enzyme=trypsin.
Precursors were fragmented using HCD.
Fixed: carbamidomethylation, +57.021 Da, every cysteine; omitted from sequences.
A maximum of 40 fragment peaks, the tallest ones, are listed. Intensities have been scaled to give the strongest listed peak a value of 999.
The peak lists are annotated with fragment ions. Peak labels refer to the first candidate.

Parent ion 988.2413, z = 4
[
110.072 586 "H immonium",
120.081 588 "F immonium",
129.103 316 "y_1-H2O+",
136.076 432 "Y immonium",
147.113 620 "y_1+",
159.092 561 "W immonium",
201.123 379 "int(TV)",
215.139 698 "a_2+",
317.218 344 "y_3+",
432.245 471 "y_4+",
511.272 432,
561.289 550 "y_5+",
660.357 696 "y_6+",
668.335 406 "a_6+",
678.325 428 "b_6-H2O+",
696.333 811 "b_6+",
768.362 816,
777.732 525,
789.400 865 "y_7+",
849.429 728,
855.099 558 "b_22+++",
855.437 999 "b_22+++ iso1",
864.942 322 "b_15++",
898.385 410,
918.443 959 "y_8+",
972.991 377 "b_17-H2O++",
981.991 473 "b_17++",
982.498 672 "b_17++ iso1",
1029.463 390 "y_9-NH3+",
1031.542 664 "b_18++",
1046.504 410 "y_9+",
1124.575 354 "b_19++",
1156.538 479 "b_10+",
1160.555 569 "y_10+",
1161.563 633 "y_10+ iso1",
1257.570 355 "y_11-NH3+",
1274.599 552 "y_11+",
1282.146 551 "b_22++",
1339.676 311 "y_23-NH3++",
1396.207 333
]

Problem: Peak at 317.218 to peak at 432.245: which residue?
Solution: The separation is 115.027, consistent with aspartate (D) at residue mass 115.027.

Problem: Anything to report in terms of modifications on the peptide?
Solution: No, none.

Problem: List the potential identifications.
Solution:
- ELTSQHPYAEVFIGRPHVWTVDLNNQEEVEDAVK (99%)